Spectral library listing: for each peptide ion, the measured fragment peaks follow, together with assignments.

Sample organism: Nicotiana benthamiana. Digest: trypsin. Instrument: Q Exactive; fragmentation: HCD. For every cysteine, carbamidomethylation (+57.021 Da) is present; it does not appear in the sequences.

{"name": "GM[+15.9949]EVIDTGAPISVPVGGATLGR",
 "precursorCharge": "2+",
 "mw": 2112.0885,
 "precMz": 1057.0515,
 "MZ": [188.037,205.064,232.140,270.108,334.106,369.176,376.150,405.179,433.174,446.271,459.188,482.260,518.262,546.259,631.350,649.248,661.291,662.282,678.236,759.295,762.330,777.305,801.345,808.384,810.449,819.350,826.392,827.473,872.379,890.389,926.541,1013.572,1126.653,1223.708,1294.747,1351.766,1452.817,1549.827,1567.841,1680.925],
 "intensity": [0.03,0.09,0.04,0.03,0.19,0.05,0.02,0.08,0.18,0.03,0.03,0.02,0.04,0.06,0.08,0.02,0.02,0.03,0.02,0.03,0.03,0.05,0.02,0.03,0.02,0.02,0.04,0.74,0.10,0.12,0.09,0.17,0.02,1.00,0.12,0.27,0.16,0.02,0.28,0.15],
 "assignment": ["","b2","y2","b3-64","b3","b4-64","internal-M[+15.9949]EV","a4","b4","y4","","b5-64","a5","b5","y7","","b6","","","","b7","","b8-18","","y9-17","b8","b9-64","y9","b9-18","b9","y10","y11","y12","y13","y14","y15","y16","y17-18","y17","y18"]}
Conf.: very strong